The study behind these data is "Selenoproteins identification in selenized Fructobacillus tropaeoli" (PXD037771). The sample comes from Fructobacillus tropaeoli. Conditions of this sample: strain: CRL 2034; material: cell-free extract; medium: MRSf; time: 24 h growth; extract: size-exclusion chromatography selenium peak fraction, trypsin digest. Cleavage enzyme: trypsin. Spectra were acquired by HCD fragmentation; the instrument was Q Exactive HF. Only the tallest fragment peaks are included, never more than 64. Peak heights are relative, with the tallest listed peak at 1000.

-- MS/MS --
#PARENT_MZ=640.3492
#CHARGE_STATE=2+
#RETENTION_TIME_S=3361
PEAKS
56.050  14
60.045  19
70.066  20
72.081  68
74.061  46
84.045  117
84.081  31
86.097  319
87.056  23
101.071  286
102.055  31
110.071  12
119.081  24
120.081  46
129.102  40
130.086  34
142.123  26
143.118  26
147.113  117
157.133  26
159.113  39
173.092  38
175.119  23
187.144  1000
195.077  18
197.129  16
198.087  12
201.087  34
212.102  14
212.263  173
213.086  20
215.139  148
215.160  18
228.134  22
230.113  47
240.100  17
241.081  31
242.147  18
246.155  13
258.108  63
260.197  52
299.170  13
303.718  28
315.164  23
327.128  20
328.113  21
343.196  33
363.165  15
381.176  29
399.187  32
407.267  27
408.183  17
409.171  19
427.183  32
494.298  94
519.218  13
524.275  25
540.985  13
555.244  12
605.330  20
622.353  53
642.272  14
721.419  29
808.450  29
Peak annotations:
* 60.045 = immonium S
* 72.081 = immonium V
* 74.061 = a1
* 84.045 = immonium E-H2O
* 84.081 = immonium K-NH3
* 86.097 = immonium L/I
* 101.071 = immonium Q
* 102.055 = immonium E
* 120.081 = immonium F
* 129.102 = y1-H2O
* 130.086 = y1-NH3
* 147.113 = y1
* 187.144 = a2
* 197.129 = b2-H2O
* 215.139 = b2
* 228.134 = int(VQ)
* 230.113 = int(QE-CO)
* 240.100 = int(QE-H2O)
* 242.147 = int(IQ)
* 258.108 = int(QE)
* 260.197 = y2
* 315.164 = int(SVQ)
* 343.196 = b3
* 363.165 = int(QSF)
* 407.267 = y3
* 494.298 = y4
* 524.275 = y9-H2O++
* 605.330 = y5-NH3
* 622.353 = y5
* 721.419 = y6
* 808.450 = y7
Leading candidate: TIQESVQSFIK [0.99]
Modifications: none
Calculated monoisotopic mass: 1278.6820 Da
Error: +1.5 ppm
Share of listed intensity explained: 77%
Backbone bonds with an ion: 9 of 10
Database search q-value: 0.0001
Species: Fructobacillus tropaeoli
Precursor neutral mass: 1278.684 Da